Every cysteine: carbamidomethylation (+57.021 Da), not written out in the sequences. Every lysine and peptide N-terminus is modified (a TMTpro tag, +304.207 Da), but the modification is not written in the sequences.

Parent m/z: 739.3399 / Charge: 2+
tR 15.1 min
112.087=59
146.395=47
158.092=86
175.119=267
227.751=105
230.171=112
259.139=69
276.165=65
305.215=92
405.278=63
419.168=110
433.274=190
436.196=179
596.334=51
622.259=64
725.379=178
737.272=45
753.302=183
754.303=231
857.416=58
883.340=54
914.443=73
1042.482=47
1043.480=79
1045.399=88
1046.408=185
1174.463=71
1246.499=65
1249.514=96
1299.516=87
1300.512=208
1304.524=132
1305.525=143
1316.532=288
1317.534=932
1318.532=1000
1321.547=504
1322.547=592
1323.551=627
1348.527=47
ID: QYEMGECTR
P(correct): 99%
Theoretical neutral mass: 1476.6662 Da | Precursor error: -0.6 ppm | Matched intensity: 24% | Bond coverage: 7 of 8 | Precursor neutral mass: 1476.665 Da | Order taken from the database: G5-E6
Annotation:
112.087=59 [immonium R-NH3]
146.395=47 [?]
158.092=86 [y1-NH3]
175.119=267 [y1]
227.751=105 [?]
230.171=112 [?]
259.139=69 [y2-NH3]
276.165=65 [y2]
305.215=92 [cleaved tag]
405.278=63 [a1]
419.168=110 [y3-NH3]
433.274=190 [b1]
436.196=179 [y3]
596.334=51 [b2]
622.259=64 [y5]
725.379=178 [b3]
737.272=45 [?]
753.302=183 [y6]
754.303=231 [?]
857.416=58 [?]
883.340=54 [?]
914.443=73 [?]
1042.482=47 [b6]
1043.480=79 [?]
1045.399=88 [y8]
1046.408=185 [?]
1174.463=71 [?]
1246.499=65 [?]
1249.514=96 [?]
1299.516=87 [?]
1300.512=208 [?]
1304.524=132 [?]
1305.525=143 [?]
1316.532=288 [?]
1317.534=932 [?]
1318.532=1000 [?]
1321.547=504 [?]
1322.547=592 [?]
1323.551=627 [?]
1348.527=47 [?]

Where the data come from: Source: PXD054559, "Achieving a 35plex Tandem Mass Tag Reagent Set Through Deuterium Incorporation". The biological material was derived from Homo sapiens. Recorded for this sample: material: cells. Proteins were digested with trypsin. These are HCD spectra.